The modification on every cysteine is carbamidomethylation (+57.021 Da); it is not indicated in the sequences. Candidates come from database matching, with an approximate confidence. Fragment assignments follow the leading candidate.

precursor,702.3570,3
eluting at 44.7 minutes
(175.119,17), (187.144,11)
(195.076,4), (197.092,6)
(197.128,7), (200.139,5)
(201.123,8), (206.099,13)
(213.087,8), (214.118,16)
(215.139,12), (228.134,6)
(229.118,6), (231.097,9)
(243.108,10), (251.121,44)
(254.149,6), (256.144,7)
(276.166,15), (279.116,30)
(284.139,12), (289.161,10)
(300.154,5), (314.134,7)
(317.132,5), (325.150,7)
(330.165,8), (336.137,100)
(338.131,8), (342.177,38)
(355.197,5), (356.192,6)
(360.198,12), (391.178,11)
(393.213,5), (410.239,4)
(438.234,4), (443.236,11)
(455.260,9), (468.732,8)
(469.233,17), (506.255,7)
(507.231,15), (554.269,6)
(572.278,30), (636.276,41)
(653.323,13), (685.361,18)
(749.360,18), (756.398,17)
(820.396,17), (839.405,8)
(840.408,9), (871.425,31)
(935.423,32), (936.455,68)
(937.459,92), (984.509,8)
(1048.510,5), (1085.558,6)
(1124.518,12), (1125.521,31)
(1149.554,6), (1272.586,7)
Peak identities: 175.119: y1 +R; 289.161: y2 +N; 360.198: y3 +A; 507.231: y4 +M[Oxidation]; 636.276: y5 +E; 749.360: y6 +I; 820.396: y7 +A; 935.423: y8 +D; 1048.510: y9 +L; 1149.554: y10 +T; 214.118: b2 +VN; 342.177: b3 +Q; 455.260: b4 +I; 443.236: y4-CH4SO; 572.278: y5-CH4SO; 685.361: y6-CH4SO; 756.398: y7-CH4SO; 871.425: y8-CH4SO; 984.509: y9-CH4SO; 1085.558: y10-CH4SO; 937.459: y17-H2O^2+; 197.092: b2-NH3; 325.150: b3-NH3; 438.234: b4-NH3; 300.154: LDA internal; 330.165: TLD internal; 356.192: NQI internal
Top hit: VNQIGTLTETLDAIEM[Oxidation]ANR (firm)
Mods: oxidation on M16 | Calculated monoisotopic mass: 2104.0470 Da | Precursor mass error: +1.0 ppm | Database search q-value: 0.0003 | Protein match: Enolase (eno, A3DBQ5) | Position in protein: 342-360 | Order not fixed by the main ion series: V1-N2, G5-E9
Looks chimeric with: MFGMPWFTETR (2+, m/z 701.82): 276.166: y2; 279.116: b2; 336.137: b3; 506.255: y4; 653.323: y5; 839.405: y6; 936.455: y7; 1124.518: y9

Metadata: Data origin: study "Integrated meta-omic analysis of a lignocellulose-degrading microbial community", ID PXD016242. Cleavage enzyme: trypsin. Which instrument and fragmentation? Q Exactive and HCD.